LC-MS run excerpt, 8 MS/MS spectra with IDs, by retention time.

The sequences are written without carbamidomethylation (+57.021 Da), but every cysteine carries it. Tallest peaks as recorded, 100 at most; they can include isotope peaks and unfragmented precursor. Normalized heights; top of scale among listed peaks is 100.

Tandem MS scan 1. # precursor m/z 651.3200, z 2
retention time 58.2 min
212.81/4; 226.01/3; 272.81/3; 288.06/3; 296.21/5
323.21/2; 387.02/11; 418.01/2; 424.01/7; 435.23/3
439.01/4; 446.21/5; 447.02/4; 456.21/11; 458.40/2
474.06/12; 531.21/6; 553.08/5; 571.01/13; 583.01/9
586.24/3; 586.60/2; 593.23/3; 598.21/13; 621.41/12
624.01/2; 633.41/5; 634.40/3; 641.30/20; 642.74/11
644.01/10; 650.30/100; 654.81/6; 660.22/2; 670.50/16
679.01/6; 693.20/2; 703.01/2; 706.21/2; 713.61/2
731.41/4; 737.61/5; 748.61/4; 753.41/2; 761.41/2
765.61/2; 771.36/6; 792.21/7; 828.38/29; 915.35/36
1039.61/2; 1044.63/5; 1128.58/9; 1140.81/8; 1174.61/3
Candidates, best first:
1. SGLESPAENELR (firm, 99%)
Molecular formula: C53H88N16O22; Matched intensity: 33%; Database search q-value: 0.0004; Stretches of unproven order: S1-L3, N9-E10, L11-R12
Annotated peaks: [(288.06, "y2"), (387.02, "b4"), (446.21, "a5"), (456.21, "b5-H2O"), (458.40, "y8^2+"), (474.06, "b5"), (531.21, "y4"), (553.08, "b6-H2O"), (571.01, "b6"), (660.22, "y5"), (731.41, "y6"), (753.41, "b8-H2O"), (771.36, "b8"), (828.38, "y7"), (915.35, "y8"), (1044.63, "y9")]

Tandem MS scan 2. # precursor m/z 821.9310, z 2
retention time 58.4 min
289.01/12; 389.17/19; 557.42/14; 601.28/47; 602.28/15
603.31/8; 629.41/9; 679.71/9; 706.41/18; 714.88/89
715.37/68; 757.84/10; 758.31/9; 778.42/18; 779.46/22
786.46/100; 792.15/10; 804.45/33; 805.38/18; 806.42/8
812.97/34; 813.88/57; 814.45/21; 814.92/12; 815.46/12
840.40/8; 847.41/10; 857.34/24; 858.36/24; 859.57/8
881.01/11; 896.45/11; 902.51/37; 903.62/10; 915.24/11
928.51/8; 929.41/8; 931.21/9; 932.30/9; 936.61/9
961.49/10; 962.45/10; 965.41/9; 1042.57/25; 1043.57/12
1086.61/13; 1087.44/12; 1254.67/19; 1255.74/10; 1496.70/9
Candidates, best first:
1. VDASALNADGKPDIEK (good, 90%)
Molecular formula: C69H115N19O27; Matched intensity: 52%; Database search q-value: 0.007; Stretches of unproven order: V1-D2, S4-L6, N7-D9, G10-K11, P12-D13, I14-E15
Annotated peaks: [(389.17, "y3"), (557.42, "b6"), (601.28, "y5"), (602.28, "y5 isotope"), (679.71, "y13^2+"), (714.88, "y14^2+"), (786.46, "y7"), (812.97, "precursor-H2O^2+"), (813.88, "precursor-NH3^2+"), (840.40, "b9-NH3"), (857.34, "b9"), (896.45, "b10-H2O"), (1042.57, "b11"), (1043.57, "b11 isotope"), (1086.61, "y10"), (1254.67, "b13"), (1255.74, "b13 isotope"), (1496.70, "b15")]

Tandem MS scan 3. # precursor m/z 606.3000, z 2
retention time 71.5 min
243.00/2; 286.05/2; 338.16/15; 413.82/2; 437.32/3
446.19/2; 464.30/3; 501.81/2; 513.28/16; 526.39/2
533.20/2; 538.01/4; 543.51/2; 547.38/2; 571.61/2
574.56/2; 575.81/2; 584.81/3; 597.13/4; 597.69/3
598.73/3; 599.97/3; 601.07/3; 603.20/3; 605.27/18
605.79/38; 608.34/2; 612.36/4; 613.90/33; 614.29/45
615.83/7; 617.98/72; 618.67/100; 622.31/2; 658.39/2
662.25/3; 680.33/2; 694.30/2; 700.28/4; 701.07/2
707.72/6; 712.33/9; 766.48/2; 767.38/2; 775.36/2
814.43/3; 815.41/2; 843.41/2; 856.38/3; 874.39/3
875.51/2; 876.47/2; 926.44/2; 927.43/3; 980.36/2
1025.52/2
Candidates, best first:
1. SVVCSELVYR (good, 90%)
Molecular formula: C52H86N14O17S; Matched intensity: 9%; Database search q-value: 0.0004; Stretches of unproven order: S1-V2, V3-C4, S5-L7, Y9-R10
Annotated peaks: [(338.16, "y2"), (437.32, "y3"), (446.19, "b4"), (513.28, "y8^2+"), (856.38, "b8-H2O"), (874.39, "b8"), (1025.52, "y8")]

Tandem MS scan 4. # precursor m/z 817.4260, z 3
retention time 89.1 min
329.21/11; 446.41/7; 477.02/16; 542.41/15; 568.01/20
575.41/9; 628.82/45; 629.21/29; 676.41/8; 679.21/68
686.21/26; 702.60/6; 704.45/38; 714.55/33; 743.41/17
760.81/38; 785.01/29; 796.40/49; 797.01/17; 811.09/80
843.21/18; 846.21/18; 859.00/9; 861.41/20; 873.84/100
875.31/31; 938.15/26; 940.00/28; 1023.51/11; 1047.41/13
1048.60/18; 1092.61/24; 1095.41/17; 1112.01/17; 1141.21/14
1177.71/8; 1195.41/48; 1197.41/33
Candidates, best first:
1. VAGEFAEGVYATGPQDTSKNPIAK (good, 90%)
Molecular formula: C108H168N28O37; Matched intensity: 56%; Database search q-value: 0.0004; Stretches of unproven order: V1-A2, F5-A6, G8-V9, G13-D16, T17-K19, N20-K24
Annotated peaks: [(329.21, "a4"), (542.41, "y5"), (575.41, "b6"), (628.82, "y12^2+"), (676.41, "a7"), (679.21, "y13^2+"), (686.21, "b7-H2O"), (704.45, "b7"), (714.55, "y14^2+"), (743.41, "b8-H2O"), (760.81, "y22^3+"), (796.40, "y15^2+"), (797.01, "b16^2+"), (873.84, "y17^2+"), (1023.51, "b10"), (1047.41, "y20^2+"), (1112.01, "y21^2+"), (1177.71, "b12-H2O"), (1195.41, "b12")]

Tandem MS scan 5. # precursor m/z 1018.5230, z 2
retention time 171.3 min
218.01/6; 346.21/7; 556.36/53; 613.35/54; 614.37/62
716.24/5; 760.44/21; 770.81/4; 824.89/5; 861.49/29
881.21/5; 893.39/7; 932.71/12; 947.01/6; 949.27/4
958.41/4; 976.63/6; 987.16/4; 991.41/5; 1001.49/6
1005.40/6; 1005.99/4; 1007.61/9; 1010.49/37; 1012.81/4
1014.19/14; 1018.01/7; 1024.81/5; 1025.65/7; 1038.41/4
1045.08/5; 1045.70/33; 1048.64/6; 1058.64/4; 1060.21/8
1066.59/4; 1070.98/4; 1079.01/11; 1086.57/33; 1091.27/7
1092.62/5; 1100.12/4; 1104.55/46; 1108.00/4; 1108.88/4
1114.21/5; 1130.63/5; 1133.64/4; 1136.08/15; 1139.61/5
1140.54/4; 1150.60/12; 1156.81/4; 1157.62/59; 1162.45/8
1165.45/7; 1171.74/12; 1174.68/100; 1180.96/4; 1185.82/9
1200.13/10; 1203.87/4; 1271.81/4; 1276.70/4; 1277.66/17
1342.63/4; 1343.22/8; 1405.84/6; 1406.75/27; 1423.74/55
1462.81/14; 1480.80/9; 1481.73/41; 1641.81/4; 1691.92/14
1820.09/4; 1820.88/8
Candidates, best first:
1. SFVAGADITELATFGPLQAK (good, 90%)
Molecular formula: C93H146N22O29; Matched intensity: 54%; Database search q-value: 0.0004; Stretches of unproven order: S1-T9, P16-L17, Q18-K20
Annotated peaks: [(346.21, "y3"), (556.36, "y5"), (613.35, "y6"), (760.44, "y7"), (861.49, "y8"), (932.71, "y9"), (991.41, "b10"), (1010.49, "precursor-NH3^2+"), (1045.70, "y10"), (1086.57, "b11-H2O"), (1104.55, "b11"), (1157.62, "b12-H2O or y11-NH3"), (1174.68, "y11"), (1276.70, "b13"), (1405.84, "b14-H2O"), (1423.74, "b14"), (1462.81, "b15-H2O"), (1480.80, "b15")]

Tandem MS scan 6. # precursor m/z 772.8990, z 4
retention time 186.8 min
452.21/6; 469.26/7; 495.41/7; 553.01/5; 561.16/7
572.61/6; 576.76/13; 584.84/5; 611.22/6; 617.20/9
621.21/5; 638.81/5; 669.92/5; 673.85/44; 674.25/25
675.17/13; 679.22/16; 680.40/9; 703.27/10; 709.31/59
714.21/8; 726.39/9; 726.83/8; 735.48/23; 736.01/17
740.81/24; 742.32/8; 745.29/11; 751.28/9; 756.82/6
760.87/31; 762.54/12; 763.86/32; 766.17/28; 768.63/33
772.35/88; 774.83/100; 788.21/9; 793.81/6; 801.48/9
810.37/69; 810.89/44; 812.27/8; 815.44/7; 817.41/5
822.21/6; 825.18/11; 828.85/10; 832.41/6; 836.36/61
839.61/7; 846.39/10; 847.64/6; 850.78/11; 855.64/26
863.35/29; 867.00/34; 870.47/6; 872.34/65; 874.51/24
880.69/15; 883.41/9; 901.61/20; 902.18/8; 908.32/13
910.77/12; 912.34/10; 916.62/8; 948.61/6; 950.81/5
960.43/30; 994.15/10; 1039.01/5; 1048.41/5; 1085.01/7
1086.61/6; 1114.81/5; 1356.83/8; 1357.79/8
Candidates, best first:
1. LNQIGTVTETLDAIAMANQAGYTTVISHR (good, 90%)
Molecular formula: C132H218N38O45S; Matched intensity: 36%; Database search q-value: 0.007; Stretches of unproven order: L1-I4, G5-V7, T8-L11, D12-A13, A15-M16, N18-Q19, A20-T24, V25-R29
Annotated peaks: [(452.21, "b4-NH3"), (469.26, "b4"), (553.01, "y10^2+"), (611.22, "y5"), (673.85, "y12^2+"), (709.31, "y13^2+ or b7-NH3"), (726.39, "b7"), (735.48, "b14^2+"), (768.63, "precursor-H2O^4+"), (810.37, "y15^2+"), (836.36, "b16^2+"), (867.00, "y16^2+"), (872.34, "b17^2+"), (874.51, "y25^3+"), (960.43, "y18^2+"), (1086.61, "y10-H2O"), (1356.83, "b13"), (1357.79, "b13 isotope")]

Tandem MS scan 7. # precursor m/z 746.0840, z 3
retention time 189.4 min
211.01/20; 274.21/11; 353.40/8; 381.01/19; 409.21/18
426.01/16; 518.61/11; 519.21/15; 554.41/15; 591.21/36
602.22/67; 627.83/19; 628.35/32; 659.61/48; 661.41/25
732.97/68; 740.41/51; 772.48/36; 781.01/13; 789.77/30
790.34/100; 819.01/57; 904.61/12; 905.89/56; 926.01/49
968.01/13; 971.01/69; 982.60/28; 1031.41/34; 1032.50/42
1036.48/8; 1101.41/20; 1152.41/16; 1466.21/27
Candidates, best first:
1. QVVVPPDGMIAFPLIGDVNVR (good, 90%)
Molecular formula: C102H166N26O28S; Matched intensity: 48%; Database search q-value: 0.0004; Stretches of unproven order: Q1-V4, P5-I10, P13-L14, D17-N19
Annotated peaks: [(211.01, "b2-NH3"), (274.21, "y2"), (409.21, "b4-NH3"), (519.21, "b10^2+"), (554.41, "b11^2+"), (602.22, "y5"), (627.83, "b12^2+"), (659.61, "y6"), (732.97, "b14^2+"), (740.41, "precursor-H2O^3+"), (772.48, "y7"), (789.77, "b15^2+"), (905.89, "y17^2+"), (982.60, "y9"), (1031.41, "b20^2+"), (1036.48, "b10")]

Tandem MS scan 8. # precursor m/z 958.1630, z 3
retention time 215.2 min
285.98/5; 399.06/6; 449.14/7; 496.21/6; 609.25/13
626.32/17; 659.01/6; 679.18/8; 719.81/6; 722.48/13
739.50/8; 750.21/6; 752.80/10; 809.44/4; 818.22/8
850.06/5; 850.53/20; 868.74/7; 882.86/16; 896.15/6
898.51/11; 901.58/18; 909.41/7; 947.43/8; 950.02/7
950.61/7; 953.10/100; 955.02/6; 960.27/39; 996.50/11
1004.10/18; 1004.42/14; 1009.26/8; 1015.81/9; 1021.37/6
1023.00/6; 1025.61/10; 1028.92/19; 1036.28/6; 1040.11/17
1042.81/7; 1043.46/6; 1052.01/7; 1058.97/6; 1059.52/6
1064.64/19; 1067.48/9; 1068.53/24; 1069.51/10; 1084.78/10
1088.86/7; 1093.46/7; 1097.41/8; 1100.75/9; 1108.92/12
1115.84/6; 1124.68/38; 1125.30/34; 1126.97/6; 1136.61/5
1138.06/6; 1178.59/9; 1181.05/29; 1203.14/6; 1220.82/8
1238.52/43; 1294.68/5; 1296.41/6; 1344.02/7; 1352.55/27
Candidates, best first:
1. AVDLNLLEQLEMFEGLEHGDLEMVK (good, 90%)
Molecular formula: C126H202N30O42S2; Matched intensity: 26%; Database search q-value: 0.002; Stretches of unproven order: A1-V2, E8-Q9, E14-K25
Annotated peaks: [(285.98, "b3"), (399.06, "b4"), (609.25, "b6-NH3"), (626.32, "b6"), (679.18, "y12^2+"), (722.48, "b7-NH3"), (739.50, "b7"), (752.80, "y13^2+"), (850.53, "b8-H2O"), (882.86, "y15^2+"), (901.58, "y23^3+"), (996.50, "b9"), (1067.48, "y18^2+"), (1181.05, "y20^2+"), (1238.52, "b11")]

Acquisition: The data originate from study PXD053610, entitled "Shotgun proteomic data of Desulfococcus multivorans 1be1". Sample origin: Desulfococcus multivorans DSM 2059. Proteogenomic study of how Desulfobacteraceae sulfate-reducing bacteria achieve nutritional versatility. Desulfococcus multivorans 1be1 was grown on many single substrates (17 conditions), and whole-cell soluble proteomes from three biological replicates per substrate were profiled by shotgun LC-MS/MS to find substrate-specific and constitutive proteins. Sample conditions: strain: 1be1 (DSM 2059); material: cells; extract: whole-cell lysate, tryptic digest (soluble proteins, shotgun). For digestion, trypsin was used. Analysis was carried out on Bruker Daltonics amaZon series. Fragments were measured at unit resolution, so match them within 0.5 m/z.